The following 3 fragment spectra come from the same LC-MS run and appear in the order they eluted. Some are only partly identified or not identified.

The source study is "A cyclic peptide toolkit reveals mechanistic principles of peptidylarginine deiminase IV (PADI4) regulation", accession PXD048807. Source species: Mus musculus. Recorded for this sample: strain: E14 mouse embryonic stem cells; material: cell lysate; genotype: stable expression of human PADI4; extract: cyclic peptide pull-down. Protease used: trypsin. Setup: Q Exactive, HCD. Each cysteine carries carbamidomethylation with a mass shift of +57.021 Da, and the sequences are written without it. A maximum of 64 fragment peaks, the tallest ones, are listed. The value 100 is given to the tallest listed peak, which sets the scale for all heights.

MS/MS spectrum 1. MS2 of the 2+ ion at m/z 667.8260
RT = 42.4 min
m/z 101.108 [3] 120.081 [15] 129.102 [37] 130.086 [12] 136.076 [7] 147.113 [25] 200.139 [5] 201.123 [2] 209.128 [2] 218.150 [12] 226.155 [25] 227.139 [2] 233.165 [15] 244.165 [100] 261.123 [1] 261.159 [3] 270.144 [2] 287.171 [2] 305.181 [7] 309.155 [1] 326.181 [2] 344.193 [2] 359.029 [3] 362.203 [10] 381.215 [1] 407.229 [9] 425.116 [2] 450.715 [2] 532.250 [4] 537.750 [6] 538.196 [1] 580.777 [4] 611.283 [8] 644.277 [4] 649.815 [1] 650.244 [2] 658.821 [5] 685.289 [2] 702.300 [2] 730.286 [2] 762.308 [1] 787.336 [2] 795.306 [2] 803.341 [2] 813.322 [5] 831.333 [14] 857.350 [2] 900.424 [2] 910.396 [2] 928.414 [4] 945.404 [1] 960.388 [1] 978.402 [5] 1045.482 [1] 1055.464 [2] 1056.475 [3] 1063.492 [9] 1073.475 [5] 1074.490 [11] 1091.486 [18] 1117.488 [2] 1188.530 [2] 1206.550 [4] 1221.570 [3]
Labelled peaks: no assignments
Candidates: no reliable match

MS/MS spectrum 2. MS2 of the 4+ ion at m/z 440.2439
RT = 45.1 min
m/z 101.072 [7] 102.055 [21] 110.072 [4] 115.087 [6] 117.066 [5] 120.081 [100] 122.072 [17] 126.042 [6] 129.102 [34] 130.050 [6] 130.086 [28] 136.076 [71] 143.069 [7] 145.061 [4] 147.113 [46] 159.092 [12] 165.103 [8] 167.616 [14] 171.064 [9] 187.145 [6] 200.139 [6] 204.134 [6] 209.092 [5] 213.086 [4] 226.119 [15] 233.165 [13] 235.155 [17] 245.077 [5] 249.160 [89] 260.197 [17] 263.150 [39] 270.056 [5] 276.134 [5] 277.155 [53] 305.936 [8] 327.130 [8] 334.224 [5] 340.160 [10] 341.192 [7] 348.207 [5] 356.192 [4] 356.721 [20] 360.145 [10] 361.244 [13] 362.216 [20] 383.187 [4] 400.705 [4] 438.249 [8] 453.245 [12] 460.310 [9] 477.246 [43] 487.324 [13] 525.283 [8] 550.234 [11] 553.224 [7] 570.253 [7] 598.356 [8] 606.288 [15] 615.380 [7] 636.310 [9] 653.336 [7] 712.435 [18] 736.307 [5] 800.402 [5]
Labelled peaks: no assignments
Candidates: no peptide assigned

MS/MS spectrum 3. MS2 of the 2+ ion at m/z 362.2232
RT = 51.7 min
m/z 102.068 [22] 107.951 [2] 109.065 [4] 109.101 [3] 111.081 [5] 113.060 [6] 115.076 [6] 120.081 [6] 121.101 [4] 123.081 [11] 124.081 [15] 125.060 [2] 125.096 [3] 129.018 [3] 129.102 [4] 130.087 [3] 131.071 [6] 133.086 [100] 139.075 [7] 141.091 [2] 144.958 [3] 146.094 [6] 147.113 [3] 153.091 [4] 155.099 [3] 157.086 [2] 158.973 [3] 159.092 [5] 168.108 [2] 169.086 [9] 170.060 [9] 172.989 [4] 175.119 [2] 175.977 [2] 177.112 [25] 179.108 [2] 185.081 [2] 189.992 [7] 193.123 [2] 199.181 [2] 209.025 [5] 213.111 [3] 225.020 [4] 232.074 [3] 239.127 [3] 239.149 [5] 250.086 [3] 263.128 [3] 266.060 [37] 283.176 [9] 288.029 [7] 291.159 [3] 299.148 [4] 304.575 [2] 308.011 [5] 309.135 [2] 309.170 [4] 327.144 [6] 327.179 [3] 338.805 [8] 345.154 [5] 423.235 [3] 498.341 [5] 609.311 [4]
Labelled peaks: no assignments
Candidates: no peptide assigned